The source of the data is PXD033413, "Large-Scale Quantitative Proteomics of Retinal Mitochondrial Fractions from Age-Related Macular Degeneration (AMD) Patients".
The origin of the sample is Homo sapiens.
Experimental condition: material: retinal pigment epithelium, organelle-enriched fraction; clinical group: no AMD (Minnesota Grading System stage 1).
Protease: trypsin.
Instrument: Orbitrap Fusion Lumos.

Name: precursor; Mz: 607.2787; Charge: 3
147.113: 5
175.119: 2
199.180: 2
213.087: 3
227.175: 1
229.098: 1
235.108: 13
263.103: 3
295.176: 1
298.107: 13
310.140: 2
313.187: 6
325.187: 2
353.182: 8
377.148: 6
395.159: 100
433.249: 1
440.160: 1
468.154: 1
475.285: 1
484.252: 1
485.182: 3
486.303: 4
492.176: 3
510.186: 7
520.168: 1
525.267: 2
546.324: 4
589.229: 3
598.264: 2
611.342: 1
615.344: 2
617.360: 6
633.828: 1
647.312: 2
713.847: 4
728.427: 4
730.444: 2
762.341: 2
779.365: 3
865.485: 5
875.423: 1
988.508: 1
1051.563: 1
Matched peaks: 175.119: y_1 +R, 486.303: y_4 +PTL, 615.344: y_5 +E, 728.427: y_6 +L, 865.485: y_7 +H, 433.249: y_7^2, 1051.563: y_8 +W, 633.828: y_10^2 +NT, 713.847: y_11^2 +C(+57.02), 779.365: y_12^2 +M, 263.103: b_2 +DF, 235.108: a_2
Likeliest peptide: DFMC(+57.02)NTWHLEPTLR (almost certain)
PTMs: carbamidomethylation on C4
Calculated mass: 1818.8182 Da
Intensity explained: 18%
Backbone bonds with an ion: 9 of 13
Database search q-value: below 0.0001
Protein: Bridge-like lipid transfer protein family member 1 (BLTP1, Q2LD37)
Residues: 4921-4934
Organism: Homo sapiens
Precursor neutral mass: 1818.814 Da
Order not fixed by the main ion series: D1-F2, N5-T6, P11-L13